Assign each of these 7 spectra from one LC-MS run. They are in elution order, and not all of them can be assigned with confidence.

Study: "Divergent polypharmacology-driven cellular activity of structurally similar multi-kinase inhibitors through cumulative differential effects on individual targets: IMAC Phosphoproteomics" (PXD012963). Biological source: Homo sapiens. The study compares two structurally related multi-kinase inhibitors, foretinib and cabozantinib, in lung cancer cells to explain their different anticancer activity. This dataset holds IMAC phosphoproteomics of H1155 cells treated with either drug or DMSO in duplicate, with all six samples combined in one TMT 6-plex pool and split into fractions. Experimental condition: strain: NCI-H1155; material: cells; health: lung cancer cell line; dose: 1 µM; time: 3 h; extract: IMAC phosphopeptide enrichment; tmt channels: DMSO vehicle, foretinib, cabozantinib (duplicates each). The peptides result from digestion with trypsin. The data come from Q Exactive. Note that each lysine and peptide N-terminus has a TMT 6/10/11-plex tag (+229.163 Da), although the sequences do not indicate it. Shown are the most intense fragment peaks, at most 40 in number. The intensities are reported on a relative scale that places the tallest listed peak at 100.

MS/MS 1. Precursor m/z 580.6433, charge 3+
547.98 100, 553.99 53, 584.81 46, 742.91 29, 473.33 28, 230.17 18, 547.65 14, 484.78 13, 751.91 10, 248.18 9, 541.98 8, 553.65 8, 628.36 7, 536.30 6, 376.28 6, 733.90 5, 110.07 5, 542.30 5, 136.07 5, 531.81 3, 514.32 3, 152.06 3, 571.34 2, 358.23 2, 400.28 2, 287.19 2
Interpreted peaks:
ion	m/z
intact tag	230.17
b1	287.19
y1	376.28
b2	400.28
y2	473.33
b8²⁺	484.78
b3	514.32
precursor-H3PO4³⁺	547.65
precursor-H3PO4³⁺ isotope	547.98
b4	571.34
b10-H3PO4²⁺	584.81
b5	628.36
Suggested sequence: GINGGPSRMS[Phospho]PK with an M+1 precursor, probability 95%
Modified residues: phosphorylation on S10 | Calculated mass: 1737.9003 Da | Cleavages seen: 8 of 11 | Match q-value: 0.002 | Order taken from the database: P6-R8, M9-S10

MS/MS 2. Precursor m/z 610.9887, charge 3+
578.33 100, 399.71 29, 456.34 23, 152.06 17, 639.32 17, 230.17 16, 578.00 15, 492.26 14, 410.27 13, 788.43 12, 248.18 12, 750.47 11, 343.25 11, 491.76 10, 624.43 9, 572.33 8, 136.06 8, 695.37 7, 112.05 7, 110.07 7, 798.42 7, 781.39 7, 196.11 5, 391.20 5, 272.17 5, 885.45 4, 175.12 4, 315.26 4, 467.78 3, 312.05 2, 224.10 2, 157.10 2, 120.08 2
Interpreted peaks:
ion	m/z
y1	175.12
intact tag	230.17
y2	272.17
a1	315.26
b1	343.25
y7-NH3²⁺	391.20
y7²⁺	399.71
b2	456.34
y9²⁺	491.76
y9²⁺ isotope	492.26
precursor-H3PO4³⁺	578.00
precursor-H3PO4³⁺ isotope	578.33
b4	624.43
y14-H3PO4²⁺	695.37
b6-H3PO4	750.47
y7-NH3	781.39
y7	798.42
y8	885.45
Suggested sequence: LLPAGS[Phospho]PSPGSERPR with an M+1 precursor, probability 98%
Modified residues: phosphorylation on S6 | Calculated mass: 1828.9400 Da | Cleavages seen: 8 of 14 | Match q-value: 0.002 | Order taken from the database: P3-A4, G5-S6, P9-R13

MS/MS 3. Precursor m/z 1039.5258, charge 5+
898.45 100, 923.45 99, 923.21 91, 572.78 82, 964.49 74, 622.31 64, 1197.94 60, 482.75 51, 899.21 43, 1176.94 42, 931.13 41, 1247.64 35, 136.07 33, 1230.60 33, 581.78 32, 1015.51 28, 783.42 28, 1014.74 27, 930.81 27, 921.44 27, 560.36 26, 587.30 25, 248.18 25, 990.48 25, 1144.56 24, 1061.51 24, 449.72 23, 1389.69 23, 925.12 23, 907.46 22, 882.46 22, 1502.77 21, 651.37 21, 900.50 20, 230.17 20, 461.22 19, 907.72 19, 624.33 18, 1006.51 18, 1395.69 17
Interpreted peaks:
ion	m/z
intact tag	230.17
y3	560.36
b3	587.30
y8-H3PO4²⁺	651.37
b5	783.42
b6	898.45
b7	1061.51
b8-H2O	1144.56
y26³⁺	1230.60
b10	1389.69
b11	1502.77
Suggested sequence: NENPVDYTVQIPPSTTYAITPM[Oxidation]KRPMEEDGEEKS[Phospho]PSK with an M+2 precursor, probability 45%

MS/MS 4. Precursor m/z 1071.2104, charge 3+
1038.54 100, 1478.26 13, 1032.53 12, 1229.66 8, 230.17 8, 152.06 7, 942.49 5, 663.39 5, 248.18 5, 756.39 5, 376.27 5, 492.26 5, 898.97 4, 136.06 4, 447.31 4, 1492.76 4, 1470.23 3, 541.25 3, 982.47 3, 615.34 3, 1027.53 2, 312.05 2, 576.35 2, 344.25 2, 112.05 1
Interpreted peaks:
ion	m/z
intact tag	230.17
y1	376.27
y2	447.31
b6-H3PO4²⁺	492.26
b6²⁺	541.25
y3	576.35
y9²⁺	615.34
y4	663.39
b11-H3PO4²⁺	756.39
b13-H3PO4²⁺	898.97
b14-H3PO4²⁺	942.49
b14-H2O²⁺	982.47
y9	1229.66
Suggested sequence: RS[Phospho]QERDNLGMLVWSPNQNLSEAK with an M+1 precursor, probability 90%
Modified residues: phosphorylation on S2 | Calculated mass: 3209.6058 Da | Cleavages seen: 6 of 22 | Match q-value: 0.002 | Order taken from the database: R1-D6, N7-S14, P15-L19

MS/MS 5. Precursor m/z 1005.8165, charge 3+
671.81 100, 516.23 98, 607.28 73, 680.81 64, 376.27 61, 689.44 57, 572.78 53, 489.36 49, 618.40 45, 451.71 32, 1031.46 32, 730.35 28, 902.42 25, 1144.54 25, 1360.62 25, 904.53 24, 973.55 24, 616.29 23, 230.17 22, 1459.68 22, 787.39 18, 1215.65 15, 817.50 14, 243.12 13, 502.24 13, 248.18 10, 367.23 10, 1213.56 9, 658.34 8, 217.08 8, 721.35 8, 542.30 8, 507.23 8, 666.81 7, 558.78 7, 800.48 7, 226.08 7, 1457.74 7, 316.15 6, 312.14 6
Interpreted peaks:
ion	m/z
int(SE)	217.08
intact tag	230.17
int(SEV)	316.15
b1	367.23
y1	376.27
b6²⁺	451.71
y2	489.36
b7-H2O²⁺	507.23
b7²⁺	516.23
b8²⁺	572.78
b9-H2O²⁺	607.28
b9²⁺	616.29
y3	618.40
b10-H2O²⁺	671.81
b10²⁺	680.81
y4	689.44
b11-H2O²⁺	721.35
b11²⁺	730.35
b5	787.39
y5-NH3	800.48
y5	817.50
b6	902.42
y6	904.53
y7-H3PO4	973.55
b7	1031.46
b8	1144.54
b9-H2O	1213.56
y9-H3PO4	1215.65
b10	1360.62
b11	1459.68
Suggested sequence: HSGFEDELSEVLENQS[Phospho]SQAELK with an M+1 precursor, probability 90% / HSGFEDELSEVLENQSS[Phospho]QAELK with an M+1 precursor, probability 5%
Modified residues: phosphorylation on S16 | Calculated mass: 3013.4323 Da | Cleavages seen: 14 of 21 | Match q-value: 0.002 | Order taken from the database: S2-E5, L12-S16

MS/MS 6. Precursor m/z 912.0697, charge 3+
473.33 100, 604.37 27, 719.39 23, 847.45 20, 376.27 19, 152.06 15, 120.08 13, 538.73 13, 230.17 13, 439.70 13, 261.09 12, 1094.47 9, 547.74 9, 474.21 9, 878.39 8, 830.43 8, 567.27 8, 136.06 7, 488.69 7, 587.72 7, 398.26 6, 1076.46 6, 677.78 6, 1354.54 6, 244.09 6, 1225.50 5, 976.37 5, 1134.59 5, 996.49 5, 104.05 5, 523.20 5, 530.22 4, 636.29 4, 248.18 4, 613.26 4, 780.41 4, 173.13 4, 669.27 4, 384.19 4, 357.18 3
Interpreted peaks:
ion	m/z
imm. M	104.05
imm. F	120.08
intact tag	230.17
int(QD)	244.09
int(EM)	261.09
int(LQD)	357.18
y1	376.27
b2-H3PO4	398.26
y2	473.33
b3	567.27
y3	604.37
b4-H3PO4	636.29
y4	719.39
y5-NH3	830.43
y5	847.45
b6-H3PO4	878.39
b6	976.37
b8-H3PO4	1094.47
b9-H3PO4	1225.50
b10-H3PO4	1354.54
Suggested sequence: S[Phospho]VAS[Phospho]NQSEMEFSSLQDMPK with an M+1 precursor, probability 99%
Modified residues: phosphorylation on S1 and phosphorylation on S4 | Calculated mass: 2732.1881 Da | Cleavages seen: 7 of 18 | Order taken from the database: S1-A3, S4-Q6, S7-L14

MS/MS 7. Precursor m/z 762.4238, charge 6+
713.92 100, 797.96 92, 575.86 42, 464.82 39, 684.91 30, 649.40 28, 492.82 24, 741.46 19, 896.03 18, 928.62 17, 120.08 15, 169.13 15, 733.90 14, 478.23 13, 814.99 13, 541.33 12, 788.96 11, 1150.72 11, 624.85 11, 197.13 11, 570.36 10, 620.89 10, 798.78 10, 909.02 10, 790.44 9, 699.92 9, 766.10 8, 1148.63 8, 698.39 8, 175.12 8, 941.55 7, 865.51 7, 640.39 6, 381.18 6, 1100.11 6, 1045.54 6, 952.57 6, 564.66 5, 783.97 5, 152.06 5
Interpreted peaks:
ion	m/z
imm. F	120.08
y1	175.12
int(PV)	197.13
int(PPAD)	381.18
b4²⁺	464.82
int(PPPAD)	478.23
y6²⁺	492.82
b6²⁺	570.36
y8-H3PO4²⁺	575.86
b7²⁺	620.89
y8²⁺	624.85
b8-H2O²⁺	640.39
b8²⁺	649.40
y10-H3PO4²⁺	684.91
y9²⁺	698.39
b9²⁺	713.92
y10²⁺	733.90
y11-H3PO4²⁺	741.46
b11-H2O²⁺	788.96
y11²⁺	790.44
b11²⁺	797.96
y12-H3PO4²⁺	814.99
y13-H3PO4²⁺	865.51
b13²⁺	896.03
b4	928.62
b14²⁺	952.57
y18-H3PO4²⁺	1100.11
y8-H3PO4	1150.72
Suggested sequence: KILDPNTGEPAPVLSSPPPADVSTFLAFPS[Phospho]PEKLLR with an M+1 precursor, probability 99%
Modified residues: phosphorylation on S30 | Calculated mass: 4567.4952 Da | Cleavages seen: 14 of 35 | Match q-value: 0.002 | Order taken from the database: K1-D4, P5-N6, P10-A11, P12-V13, S15-F25, P29-S30, P31-L35